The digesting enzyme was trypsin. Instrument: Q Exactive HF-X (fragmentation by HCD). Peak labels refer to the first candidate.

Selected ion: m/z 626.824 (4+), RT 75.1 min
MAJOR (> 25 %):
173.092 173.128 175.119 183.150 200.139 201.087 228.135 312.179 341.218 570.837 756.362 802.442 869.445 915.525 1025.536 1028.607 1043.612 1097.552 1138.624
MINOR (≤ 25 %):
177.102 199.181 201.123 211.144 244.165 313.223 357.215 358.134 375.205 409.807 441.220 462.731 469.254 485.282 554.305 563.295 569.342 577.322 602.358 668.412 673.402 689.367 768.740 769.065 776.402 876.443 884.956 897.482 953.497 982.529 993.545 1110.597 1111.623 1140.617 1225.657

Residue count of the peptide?
22 residues.

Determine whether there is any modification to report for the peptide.
No.

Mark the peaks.
m/z 173.09: a2
m/z 756.36: y6
m/z 201.09: b2
m/z 175.12: y1
m/z 1097.55: y9
m/z 312.18: y2
m/z 869.45: y7
m/z 554.31: y4
m/z 768.74: y20(3+)
m/z 953.50: y16(2+)
m/z 982.53: y8
m/z 441.22: y3
m/z 884.96: y15(2+)
m/z 876.44: y15-17(2+)
m/z 357.22: internal-LKD
m/z 1225.66: y10

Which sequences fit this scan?
AEGDLIHQSQSLKDLISDLEHR
Confidence: firm

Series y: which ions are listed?
y1, y2, y3, y4, y6, y7, y8, y9, y10, y15, y16 and y20.

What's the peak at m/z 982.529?
The peak at m/z 982.529 comes from y8, that is, the last 8 residues (LISDLEHR), charge 1+.

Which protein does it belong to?
Tripartite motif-containing protein 6 (Trim6, Q8BGE7), residues 219 to 240.